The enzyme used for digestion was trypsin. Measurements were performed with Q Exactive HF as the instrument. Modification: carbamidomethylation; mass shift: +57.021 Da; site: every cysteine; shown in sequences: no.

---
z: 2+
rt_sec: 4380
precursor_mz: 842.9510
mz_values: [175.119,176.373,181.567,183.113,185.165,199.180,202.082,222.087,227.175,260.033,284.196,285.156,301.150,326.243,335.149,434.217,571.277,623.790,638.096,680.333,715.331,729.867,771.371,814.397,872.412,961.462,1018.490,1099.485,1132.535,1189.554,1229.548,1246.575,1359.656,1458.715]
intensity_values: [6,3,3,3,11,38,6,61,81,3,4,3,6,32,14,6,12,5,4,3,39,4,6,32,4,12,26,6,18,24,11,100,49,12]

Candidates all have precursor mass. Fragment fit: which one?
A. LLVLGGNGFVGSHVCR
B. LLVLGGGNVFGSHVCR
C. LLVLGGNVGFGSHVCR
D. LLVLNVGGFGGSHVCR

Answer: A
b and y ions matched in the spectrum: 18 for A, 16 for B, 16 for C and 14 for D.

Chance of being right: 0.99
Annotated peaks:
1246.58 y12
227.18 b2
1359.66 y13
715.33 y6
199.18 a2
326.24 b3
814.40 y7
1018.49 y9
1189.55 y11
1132.54 y10
335.15 y2
1458.72 y14
961.46 y8
571.28 y4
1229.55 y12-NH3
175.12 y1
434.22 y3
623.79 y12²⁺
729.87 y14²⁺
680.33 y13²⁺